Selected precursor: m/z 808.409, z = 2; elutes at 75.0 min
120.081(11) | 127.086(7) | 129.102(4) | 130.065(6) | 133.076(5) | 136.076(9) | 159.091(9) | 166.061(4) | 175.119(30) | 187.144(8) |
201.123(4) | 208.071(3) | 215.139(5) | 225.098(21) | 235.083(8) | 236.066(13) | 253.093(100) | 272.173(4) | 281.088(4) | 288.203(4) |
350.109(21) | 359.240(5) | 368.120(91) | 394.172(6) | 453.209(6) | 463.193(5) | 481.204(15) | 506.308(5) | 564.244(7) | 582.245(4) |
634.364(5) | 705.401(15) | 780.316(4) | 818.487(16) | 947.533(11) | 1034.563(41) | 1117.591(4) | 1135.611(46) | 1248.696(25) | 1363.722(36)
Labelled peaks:
- y1 +R, 175.119
- y2 +I, 288.203
- y3 +A, 359.240
- y4 +F, 506.308
- y5 +Q, 634.364
- y6 +A, 705.401
- y7 +I, 818.487
- y8 +E, 947.533
- y9 +S, 1034.563
- y10 +T, 1135.611
- y11 +L, 1248.696
- y12 +D, 1363.722
- b2 +DH, 253.093
- b3 +D, 368.120
- b4 +L, 481.204
- y10-18, 1117.591
- b2-18, 235.083
- b3-18, 350.109
- b4-18, 463.193
- b5-18, 564.244
- b7-18, 780.316
- a2, 225.098
- a4, 453.209
- LT-28 internal, 187.144
- LT internal, 215.139
- immonium F, 120.081
First choice: DHDLTSEIAQFAIR
ID confidence: 0.99
Elemental formula: C70H110N20O24 | Calculated mass: 1614.8002 Da | Cleavages seen: 12 of 13 | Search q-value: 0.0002 | Source protein: Armadillo repeat-containing protein 4 (PTSG_12803, F2UKU7) | Position in protein: 473-486 | Organism: Salpingoeca rosetta | Stretches of unproven order: D1-H2

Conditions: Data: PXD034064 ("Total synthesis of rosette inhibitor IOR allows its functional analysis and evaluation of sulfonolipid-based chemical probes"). For digestion, trypsin was used.